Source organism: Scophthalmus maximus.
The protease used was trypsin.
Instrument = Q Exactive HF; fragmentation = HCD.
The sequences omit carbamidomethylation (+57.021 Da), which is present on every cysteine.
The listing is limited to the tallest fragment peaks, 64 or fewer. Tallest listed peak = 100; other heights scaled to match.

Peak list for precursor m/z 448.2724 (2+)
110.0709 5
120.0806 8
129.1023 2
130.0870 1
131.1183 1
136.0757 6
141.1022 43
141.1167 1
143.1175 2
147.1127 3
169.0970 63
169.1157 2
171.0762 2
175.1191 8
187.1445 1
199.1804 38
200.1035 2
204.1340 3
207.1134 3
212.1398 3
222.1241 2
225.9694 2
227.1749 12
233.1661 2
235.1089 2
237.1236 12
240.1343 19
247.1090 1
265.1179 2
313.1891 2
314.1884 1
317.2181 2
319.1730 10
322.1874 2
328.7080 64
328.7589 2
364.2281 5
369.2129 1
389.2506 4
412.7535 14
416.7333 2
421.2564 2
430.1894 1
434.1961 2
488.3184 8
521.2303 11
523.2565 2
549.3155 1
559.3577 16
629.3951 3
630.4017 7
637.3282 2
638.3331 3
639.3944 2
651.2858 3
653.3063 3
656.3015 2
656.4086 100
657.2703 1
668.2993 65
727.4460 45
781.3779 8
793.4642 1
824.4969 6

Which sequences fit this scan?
{"APAPAVTLR": "99%"}

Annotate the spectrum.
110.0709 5 ?
120.0806 8 ?
129.1023 2 ?
130.0870 1 ?
131.1183 1 ?
136.0757 6 ?
141.1022 43 a2
141.1167 1 ?
143.1175 2 ?
147.1127 3 ?
169.0970 63 b2
169.1157 2 ?
171.0762 2 ?
175.1191 8 y1
187.1445 1 ?
199.1804 38 ?
200.1035 2 ?
204.1340 3 ?
207.1134 3 ?
212.1398 3 a3
222.1241 2 b3-H2O
225.9694 2 ?
227.1749 12 ?
233.1661 2 ?
235.1089 2 ?
237.1236 12 ?
240.1343 19 b3
247.1090 1 ?
265.1179 2 ?
313.1891 2 ?
314.1884 1 ?
317.2181 2 ?
319.1730 10 b4-H2O
322.1874 2 ?
328.7080 64 y6^2+
328.7589 2 ?
364.2281 5 y7^2+
369.2129 1 int PAVT
389.2506 4 y3
412.7535 14 y8^2+
416.7333 2 ?
421.2564 2 ?
430.1894 1 ?
434.1961 2 ?
488.3184 8 y4
521.2303 11 ?
523.2565 2 ?
549.3155 1 ?
559.3577 16 y5
629.3951 3 ?
630.4017 7 ?
637.3282 2 ?
638.3331 3 ?
639.3944 2 ?
651.2858 3 ?
653.3063 3 ?
656.3015 2 ?
656.4086 100 y6
657.2703 1 ?
668.2993 65 ?
727.4460 45 y7
781.3779 8 ?
793.4642 1 ?
824.4969 6 y8

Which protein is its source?
Transmembrane protein 109 (F2P81_007621, A0A6A4SVW0), residues 45 to 53.